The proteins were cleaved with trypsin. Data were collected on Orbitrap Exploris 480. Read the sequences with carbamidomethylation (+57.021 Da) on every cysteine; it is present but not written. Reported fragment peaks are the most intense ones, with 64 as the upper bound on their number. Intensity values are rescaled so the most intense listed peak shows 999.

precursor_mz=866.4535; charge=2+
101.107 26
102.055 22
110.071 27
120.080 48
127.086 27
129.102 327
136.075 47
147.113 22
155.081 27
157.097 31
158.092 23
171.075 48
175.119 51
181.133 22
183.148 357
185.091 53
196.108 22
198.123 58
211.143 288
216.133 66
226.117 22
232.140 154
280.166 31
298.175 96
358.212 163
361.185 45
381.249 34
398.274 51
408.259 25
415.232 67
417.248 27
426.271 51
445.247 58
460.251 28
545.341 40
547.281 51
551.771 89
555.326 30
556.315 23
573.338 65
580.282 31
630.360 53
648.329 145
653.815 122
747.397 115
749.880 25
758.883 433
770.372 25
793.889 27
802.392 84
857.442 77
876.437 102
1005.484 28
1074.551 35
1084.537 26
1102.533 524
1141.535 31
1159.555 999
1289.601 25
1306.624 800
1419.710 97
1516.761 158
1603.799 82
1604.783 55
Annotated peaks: 101.107 = a1 | 102.055 = immonium E | 120.080 = immonium F | 127.086 = internal-GP-CO | 155.081 = internal-GP | 157.097 = internal-SP-CO | 158.092 = y1-NH3 | 175.119 = y1 | 183.148 = internal-PI-CO | 185.091 = internal-SP | 198.123 = b2-H2O | 211.143 = internal-PI | 216.133 = b2 | 232.140 = y2 | 280.166 = internal-SPI-H2O | 298.175 = internal-SPI | 358.212 = internal-PIF | 361.185 = y3 | 398.274 = a4 | 408.259 = b4-H2O | 415.232 = internal-PIFG | 426.271 = b4 | 460.251 = y4 | 545.341 = a5 | 547.281 = y5 | 551.771 = y10(2+) | 555.326 = b5-H2O | 556.315 = b5-NH3 | 573.338 = b5 | 580.282 = y11(2+) | 630.360 = b6 | 648.329 = y6 | 653.815 = y12(2+) | 747.397 = y7 | 749.880 = y14-H2O(2+) | 758.883 = y14(2+) | 793.889 = y15-NH3(2+) | 802.392 = y15(2+) | 857.442 = p-H2O(2+) | 876.437 = y8 | 1005.484 = y9 | 1102.533 = y10 | 1141.535 = y11-H2O | 1159.555 = y11 | 1289.601 = y12-NH3 | 1306.624 = y12 | 1419.710 = y13 | 1516.761 = y14 | 1603.799 = y15
Leading candidate: KSPIFGPEEVTSVEGR (secure)
Chemical formula: C76H122N20O26 | Calculated mass: 1730.8839 Da | Error: +4.9 ppm | Matched intensity: 88% | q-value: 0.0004 | Neutral mass: 1730.892 Da